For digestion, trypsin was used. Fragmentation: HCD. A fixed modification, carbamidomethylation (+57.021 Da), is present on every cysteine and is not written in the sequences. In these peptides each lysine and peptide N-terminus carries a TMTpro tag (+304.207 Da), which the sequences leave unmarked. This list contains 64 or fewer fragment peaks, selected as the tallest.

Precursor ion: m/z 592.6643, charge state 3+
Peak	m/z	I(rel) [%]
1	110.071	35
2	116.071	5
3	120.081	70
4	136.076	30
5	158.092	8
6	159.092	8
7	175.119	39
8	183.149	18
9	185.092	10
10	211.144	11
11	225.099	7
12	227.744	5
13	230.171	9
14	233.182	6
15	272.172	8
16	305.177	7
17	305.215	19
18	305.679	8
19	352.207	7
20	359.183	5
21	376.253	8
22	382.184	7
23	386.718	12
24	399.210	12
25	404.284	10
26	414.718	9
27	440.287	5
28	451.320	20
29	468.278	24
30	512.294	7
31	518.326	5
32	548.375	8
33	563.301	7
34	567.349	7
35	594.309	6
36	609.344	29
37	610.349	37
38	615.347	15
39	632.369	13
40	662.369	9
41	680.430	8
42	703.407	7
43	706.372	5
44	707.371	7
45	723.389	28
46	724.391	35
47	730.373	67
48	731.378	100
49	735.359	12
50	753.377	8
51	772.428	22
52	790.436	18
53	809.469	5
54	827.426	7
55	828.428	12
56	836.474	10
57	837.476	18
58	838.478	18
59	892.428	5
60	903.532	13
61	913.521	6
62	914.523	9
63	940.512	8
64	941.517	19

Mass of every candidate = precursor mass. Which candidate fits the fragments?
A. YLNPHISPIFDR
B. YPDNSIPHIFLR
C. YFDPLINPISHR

C = YFDPLINPISHR. Matches (b and y ions) = 2 for A, 2 for B and 12 for C.

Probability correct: 99%
Assigned peaks:
110.071	imm H
120.081	imm F
136.076	imm Y
158.092	y1-NH3
175.119	y1
183.149	PL-CO internal
211.144	PL internal
225.099	SH internal
305.177	y5^2+
305.215	tag ion
382.184	y3-NH3
399.210	y3
440.287	a1
468.278	b1
512.294	y4
609.344	y5
615.347	b2
723.389	y6
730.373	b3
827.426	b4
836.474	y7
940.512	b5